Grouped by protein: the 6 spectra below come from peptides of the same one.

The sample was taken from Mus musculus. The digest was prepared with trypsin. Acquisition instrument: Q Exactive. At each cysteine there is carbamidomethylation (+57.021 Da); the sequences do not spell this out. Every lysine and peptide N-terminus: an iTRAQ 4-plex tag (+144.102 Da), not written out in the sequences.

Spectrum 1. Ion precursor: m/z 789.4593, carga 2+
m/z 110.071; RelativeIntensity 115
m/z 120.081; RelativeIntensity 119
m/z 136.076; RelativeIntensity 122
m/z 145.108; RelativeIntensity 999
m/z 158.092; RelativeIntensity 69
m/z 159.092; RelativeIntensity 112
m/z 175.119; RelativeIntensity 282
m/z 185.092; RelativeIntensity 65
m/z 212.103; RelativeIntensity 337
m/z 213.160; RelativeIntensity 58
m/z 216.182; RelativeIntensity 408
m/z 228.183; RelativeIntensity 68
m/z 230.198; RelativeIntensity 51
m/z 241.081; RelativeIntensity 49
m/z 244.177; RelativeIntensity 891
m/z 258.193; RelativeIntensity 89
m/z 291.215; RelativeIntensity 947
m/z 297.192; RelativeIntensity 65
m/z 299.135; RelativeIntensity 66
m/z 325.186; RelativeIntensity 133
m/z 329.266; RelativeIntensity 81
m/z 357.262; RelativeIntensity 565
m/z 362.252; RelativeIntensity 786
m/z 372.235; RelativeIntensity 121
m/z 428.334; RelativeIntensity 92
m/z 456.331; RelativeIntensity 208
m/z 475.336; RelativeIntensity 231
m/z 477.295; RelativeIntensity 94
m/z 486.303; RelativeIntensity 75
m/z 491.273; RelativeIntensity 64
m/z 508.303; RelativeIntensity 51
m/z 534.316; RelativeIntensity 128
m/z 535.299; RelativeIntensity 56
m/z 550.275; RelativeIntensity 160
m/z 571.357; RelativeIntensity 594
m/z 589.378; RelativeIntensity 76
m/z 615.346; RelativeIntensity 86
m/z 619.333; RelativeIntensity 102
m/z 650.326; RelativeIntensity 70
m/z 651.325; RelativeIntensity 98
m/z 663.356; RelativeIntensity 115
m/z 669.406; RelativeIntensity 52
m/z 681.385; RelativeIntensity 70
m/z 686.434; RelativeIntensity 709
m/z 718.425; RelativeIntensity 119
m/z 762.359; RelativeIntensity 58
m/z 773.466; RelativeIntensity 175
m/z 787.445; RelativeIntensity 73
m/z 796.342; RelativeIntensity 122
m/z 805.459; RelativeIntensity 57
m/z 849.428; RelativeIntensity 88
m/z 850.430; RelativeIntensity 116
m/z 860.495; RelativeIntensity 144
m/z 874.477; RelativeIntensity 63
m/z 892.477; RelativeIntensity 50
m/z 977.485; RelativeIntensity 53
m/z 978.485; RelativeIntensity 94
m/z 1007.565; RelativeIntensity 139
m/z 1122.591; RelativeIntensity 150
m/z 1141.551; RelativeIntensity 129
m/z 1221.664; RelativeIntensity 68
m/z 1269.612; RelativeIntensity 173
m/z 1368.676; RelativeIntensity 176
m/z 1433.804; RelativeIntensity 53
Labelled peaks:
120.08	imm F
145.11	intact tag
185.09	int(SP)
212.10	int(PN)
213.16	int(IV)
216.18	a1
244.18	b1
291.22	y1
299.14	int(SPN)
325.19	int(PNI)
329.27	a2
357.26	b2
362.25	y2
428.33	a3
456.33	b3
475.34	y3
571.36	b4
589.38	y4
669.41	y5-NH3
686.43	y5
718.43	b5
773.47	y6
787.45	b6-H2O
805.46	b6
860.50	y7
874.48	b7-H2O
1007.57	y8
1122.59	y9
1221.66	y10
First choice: VIVDFSSPNIAK [confident, 99%]

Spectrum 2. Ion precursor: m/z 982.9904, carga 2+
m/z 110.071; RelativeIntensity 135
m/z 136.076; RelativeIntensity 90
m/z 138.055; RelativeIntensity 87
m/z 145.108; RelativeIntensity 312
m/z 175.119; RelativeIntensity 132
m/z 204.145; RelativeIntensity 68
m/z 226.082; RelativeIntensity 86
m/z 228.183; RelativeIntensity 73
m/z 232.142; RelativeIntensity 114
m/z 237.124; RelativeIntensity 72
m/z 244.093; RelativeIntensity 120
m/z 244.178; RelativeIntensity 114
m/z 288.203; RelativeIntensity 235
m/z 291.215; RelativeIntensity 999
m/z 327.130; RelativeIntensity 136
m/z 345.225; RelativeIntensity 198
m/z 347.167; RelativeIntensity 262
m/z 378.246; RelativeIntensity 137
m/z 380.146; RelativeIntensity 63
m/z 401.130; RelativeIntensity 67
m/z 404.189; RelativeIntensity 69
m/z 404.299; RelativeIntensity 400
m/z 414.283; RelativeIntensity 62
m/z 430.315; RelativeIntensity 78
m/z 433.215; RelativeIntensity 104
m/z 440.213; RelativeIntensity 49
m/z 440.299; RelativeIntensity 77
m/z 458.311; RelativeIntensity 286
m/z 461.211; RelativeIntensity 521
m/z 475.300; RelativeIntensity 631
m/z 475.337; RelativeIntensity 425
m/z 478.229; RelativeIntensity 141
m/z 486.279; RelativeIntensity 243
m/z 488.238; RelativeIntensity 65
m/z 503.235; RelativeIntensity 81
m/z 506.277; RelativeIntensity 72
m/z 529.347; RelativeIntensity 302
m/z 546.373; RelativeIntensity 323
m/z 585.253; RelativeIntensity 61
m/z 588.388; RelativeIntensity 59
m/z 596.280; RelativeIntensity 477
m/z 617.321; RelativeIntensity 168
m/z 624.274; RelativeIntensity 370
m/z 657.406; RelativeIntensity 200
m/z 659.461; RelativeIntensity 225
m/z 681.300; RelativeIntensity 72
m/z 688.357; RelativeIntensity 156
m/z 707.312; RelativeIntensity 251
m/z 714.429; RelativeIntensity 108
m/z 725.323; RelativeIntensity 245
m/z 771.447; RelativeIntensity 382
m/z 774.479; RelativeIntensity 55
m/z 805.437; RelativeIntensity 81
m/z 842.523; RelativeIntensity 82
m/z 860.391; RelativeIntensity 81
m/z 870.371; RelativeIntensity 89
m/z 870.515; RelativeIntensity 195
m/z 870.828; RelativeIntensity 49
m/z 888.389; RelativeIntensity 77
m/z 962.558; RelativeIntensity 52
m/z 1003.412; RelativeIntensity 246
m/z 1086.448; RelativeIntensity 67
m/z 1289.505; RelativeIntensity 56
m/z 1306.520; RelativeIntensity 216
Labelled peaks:
136.08	imm Y
145.11	intact tag
204.15	a1
232.14	b1
291.22	y1
347.17	b2
380.15	int(TYD)
404.19	b3
404.30	y2
433.22	a4
458.31	y3-NH3
461.21	b4
475.34	y3
529.35	y4-NH3
546.37	y4
596.28	a5
624.27	b5
659.46	y5
707.31	b6-H2O
725.32	b6
774.48	y6
860.39	a7
870.37	b7-H2O
888.39	b7
962.56	y8
1003.41	b8
1086.45	b9-H2O
1306.52	b11
First choice: SDGGYTYDTSDLAAIK [confident, 99%]

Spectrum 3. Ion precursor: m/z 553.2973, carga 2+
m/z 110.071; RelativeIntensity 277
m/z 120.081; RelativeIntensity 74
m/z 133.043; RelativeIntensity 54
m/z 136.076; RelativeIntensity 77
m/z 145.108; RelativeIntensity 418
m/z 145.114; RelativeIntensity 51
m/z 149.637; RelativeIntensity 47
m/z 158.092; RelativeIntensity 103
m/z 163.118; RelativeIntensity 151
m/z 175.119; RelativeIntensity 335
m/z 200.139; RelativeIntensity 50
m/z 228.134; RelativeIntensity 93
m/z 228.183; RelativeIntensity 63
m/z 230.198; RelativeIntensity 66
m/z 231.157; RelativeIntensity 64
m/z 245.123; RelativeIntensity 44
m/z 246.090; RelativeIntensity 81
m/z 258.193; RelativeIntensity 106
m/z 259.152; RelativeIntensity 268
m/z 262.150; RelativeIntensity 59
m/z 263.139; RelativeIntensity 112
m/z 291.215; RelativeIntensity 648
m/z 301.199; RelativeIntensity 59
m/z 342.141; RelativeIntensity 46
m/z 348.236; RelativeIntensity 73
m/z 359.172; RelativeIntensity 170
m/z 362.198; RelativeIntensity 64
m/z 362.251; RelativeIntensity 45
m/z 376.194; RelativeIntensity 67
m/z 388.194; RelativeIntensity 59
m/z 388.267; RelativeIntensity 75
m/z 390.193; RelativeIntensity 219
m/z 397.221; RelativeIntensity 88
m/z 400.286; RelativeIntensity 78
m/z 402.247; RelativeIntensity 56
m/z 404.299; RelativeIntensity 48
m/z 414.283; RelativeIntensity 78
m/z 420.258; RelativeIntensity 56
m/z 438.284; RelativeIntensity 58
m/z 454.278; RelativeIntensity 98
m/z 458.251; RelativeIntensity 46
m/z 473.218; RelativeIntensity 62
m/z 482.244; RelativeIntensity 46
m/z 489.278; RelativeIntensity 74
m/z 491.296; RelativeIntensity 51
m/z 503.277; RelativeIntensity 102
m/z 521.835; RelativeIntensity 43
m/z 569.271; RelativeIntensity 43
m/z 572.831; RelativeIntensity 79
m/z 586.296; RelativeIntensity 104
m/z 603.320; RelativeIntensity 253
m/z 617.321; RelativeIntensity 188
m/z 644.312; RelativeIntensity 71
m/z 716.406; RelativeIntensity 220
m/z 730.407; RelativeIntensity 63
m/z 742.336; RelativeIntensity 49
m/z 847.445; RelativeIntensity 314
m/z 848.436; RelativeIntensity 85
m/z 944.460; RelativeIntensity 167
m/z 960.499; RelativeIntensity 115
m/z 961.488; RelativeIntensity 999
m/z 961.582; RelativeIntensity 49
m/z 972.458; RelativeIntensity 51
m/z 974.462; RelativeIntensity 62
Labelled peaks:
145.11	intact tag
158.09	y1-NH3
175.12	y1
231.16	a1
245.12	y2-NH3
259.15	b1
262.15	y2
359.17	int(MIN)
362.20	a2
376.19	y3
390.19	b2
489.28	y4
503.28	b3
586.30	y5-NH3
603.32	y5
617.32	b4
716.41	y6
730.41	b5
847.45	y7
First choice: NMININSR [confident, 99%]

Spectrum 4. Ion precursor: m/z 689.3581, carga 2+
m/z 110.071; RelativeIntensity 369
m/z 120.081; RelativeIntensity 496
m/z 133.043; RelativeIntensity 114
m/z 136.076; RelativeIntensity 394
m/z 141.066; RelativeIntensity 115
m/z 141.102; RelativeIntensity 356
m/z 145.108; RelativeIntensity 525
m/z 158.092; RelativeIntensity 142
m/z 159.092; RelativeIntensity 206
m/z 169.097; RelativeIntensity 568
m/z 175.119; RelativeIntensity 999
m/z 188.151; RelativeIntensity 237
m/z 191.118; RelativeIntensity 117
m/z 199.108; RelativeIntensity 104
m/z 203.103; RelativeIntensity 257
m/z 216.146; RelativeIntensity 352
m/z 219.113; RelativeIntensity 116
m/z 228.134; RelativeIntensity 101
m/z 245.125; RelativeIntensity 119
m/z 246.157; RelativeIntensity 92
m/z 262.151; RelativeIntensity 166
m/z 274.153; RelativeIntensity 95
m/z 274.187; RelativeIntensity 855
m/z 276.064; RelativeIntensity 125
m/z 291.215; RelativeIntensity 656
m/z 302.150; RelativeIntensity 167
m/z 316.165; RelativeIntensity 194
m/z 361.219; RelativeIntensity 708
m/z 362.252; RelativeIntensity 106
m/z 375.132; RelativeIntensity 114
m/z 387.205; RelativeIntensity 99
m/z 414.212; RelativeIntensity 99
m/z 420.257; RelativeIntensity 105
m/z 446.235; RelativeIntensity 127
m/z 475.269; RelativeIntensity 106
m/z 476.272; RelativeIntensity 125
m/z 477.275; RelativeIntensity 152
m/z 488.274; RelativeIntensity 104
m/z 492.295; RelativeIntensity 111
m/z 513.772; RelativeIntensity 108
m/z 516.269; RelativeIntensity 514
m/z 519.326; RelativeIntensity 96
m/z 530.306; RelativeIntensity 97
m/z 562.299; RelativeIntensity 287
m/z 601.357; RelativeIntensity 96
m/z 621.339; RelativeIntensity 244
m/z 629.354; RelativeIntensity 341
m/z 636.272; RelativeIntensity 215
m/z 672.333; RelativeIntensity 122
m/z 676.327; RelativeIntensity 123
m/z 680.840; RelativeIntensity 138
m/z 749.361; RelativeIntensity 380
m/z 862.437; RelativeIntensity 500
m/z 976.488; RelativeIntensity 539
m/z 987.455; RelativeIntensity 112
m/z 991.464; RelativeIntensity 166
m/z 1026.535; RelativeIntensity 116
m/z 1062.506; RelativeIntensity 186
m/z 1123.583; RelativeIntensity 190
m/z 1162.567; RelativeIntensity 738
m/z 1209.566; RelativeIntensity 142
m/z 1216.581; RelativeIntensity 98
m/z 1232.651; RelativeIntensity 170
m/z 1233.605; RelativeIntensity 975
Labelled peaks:
133.04	imm C(cam)
145.11	intact tag
158.09	y1-NH3
159.09	imm W
175.12	y1
188.15	a1
216.15	b1
245.13	y2-NH3
262.15	y2
361.22	y3
375.13	int(CDV)
387.21	int(LIC)
414.21	int(WNL)
488.27	a3
516.27	b3
601.36	a4
629.35	b4
636.27	y5
680.84	precursor-NH3^2
749.36	y6
862.44	y7
976.49	y8
1162.57	y9
First choice: AWNLICDVSR [confident, 99%]

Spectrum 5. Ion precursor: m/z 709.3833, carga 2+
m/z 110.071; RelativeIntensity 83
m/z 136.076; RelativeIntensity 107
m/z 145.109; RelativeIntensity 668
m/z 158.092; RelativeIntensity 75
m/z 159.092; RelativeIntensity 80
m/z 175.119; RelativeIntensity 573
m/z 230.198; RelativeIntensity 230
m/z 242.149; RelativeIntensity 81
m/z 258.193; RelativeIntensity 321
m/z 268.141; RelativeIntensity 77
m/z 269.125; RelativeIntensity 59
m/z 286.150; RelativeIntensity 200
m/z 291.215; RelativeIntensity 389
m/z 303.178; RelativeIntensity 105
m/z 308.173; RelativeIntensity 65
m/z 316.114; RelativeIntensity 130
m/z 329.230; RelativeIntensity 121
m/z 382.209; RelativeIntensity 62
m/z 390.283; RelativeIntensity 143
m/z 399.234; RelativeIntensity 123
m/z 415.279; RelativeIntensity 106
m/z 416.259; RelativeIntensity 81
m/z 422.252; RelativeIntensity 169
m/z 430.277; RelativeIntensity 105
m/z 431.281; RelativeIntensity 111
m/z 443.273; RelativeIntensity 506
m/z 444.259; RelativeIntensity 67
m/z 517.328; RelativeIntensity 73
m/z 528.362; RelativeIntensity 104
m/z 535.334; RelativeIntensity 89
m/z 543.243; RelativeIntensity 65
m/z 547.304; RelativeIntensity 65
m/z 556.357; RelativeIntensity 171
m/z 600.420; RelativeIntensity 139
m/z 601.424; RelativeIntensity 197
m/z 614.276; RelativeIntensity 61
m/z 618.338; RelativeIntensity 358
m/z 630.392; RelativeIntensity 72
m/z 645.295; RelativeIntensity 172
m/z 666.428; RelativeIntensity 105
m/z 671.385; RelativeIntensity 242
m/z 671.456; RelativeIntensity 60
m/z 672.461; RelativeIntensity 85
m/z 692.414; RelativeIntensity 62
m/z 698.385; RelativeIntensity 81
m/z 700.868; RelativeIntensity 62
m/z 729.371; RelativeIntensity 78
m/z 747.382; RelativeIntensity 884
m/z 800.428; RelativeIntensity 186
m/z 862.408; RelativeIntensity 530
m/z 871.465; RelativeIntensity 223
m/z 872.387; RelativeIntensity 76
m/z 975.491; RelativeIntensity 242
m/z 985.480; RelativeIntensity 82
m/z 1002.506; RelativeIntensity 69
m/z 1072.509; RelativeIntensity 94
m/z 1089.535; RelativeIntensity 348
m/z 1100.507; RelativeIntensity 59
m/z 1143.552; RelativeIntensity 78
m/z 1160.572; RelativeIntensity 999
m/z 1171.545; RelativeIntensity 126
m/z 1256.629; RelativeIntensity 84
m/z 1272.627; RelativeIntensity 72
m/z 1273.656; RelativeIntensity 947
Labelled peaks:
145.11	intact tag
158.09	y1-NH3
175.12	y1
230.20	a1
242.15	int(LQ)
258.19	b1
286.15	y2-NH3
303.18	y2
316.11	int(DEA)
329.23	b2
399.23	y3-NH3
415.28	a3
416.26	y3
443.27	b3
528.36	a4
547.30	y4
556.36	b4
618.34	y5
671.39	b5
700.87	precursor-NH3^2
729.37	y6-H2O
747.38	y6
800.43	b6
862.41	y7
871.47	b7
975.49	y8
985.48	b8-NH3
1002.51	b8
1072.51	y9-NH3
1089.54	y9
1143.55	y10-NH3
1160.57	y10
First choice: LANIDEAMLQR [confident, 99%]

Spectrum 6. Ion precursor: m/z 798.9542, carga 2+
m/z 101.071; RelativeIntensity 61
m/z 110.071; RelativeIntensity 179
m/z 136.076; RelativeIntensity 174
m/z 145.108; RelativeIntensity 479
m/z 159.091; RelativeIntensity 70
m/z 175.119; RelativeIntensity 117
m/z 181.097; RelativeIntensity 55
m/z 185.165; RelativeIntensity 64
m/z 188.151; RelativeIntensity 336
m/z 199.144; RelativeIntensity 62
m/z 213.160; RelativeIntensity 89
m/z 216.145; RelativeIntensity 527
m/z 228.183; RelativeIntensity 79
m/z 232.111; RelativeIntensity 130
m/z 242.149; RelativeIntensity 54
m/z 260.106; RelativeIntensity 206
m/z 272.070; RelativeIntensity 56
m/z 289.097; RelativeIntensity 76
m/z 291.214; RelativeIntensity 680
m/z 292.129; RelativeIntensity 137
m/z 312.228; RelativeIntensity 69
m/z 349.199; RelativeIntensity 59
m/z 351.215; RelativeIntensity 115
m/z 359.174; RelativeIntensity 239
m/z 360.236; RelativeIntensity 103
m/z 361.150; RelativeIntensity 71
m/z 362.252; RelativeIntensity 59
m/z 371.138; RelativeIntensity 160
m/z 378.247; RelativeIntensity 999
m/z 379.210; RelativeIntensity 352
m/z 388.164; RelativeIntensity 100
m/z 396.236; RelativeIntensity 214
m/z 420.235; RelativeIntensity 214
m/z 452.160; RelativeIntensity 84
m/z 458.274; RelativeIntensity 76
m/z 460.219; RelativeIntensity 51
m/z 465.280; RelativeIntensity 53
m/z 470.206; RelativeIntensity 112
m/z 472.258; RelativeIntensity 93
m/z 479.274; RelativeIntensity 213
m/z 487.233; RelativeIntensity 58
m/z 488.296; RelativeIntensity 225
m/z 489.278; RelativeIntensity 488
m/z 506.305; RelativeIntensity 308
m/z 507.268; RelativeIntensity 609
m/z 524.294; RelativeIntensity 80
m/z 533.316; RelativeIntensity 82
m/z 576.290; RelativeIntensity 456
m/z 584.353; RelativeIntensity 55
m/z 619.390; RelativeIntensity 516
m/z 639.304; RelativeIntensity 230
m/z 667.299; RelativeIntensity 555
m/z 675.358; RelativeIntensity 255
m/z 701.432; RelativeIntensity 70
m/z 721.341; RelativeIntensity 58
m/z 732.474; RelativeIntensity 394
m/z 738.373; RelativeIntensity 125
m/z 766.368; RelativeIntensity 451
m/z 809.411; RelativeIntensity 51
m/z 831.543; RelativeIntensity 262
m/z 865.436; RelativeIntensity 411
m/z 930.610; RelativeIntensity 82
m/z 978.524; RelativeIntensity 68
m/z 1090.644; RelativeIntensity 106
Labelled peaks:
101.07	imm Q
136.08	imm Y
145.11	intact tag
185.17	int(VL-CO)
188.15	a1
199.14	int(VV)
213.16	int(VL)
216.15	b1
232.11	int(CV-CO)
242.15	int(LQ)
260.11	int(CV)
289.10	int(QC)
291.21	y1
292.13	int(YQ)
312.23	int(VVL)
351.22	a2
359.17	int(CVV)
360.24	y2-H2O
378.25	y2
379.21	b2
388.16	int(QCV)
452.16	int(YQC)
472.26	int(CVVL)
479.27	a3
487.23	int(QCVV)
488.30	y3-H2O
489.28	y3-NH3
506.31	y3
507.27	b3
619.39	y4
639.30	a4
667.30	b4
732.47	y5
738.37	a5
766.37	b5
831.54	y6
865.44	b6
930.61	y7
978.52	b7
1090.64	y8
First choice: AYQCVVLLQSK [confident, 99%]

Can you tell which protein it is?
Arginine--tRNA ligase, cytoplasmic (Rars1, Q9D0I9).

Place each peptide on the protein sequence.
NMININSR (72-79), VIVDFSSPNIAK (194-205), AYQCVVLLQSK (290-300), AWNLICDVSR (307-316), SDGGYTYDTSDLAAIK (378-393), LANIDEAMLQR (547-557).

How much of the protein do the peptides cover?
The peptides cover 68 of the 660 residues, i.e. 10%.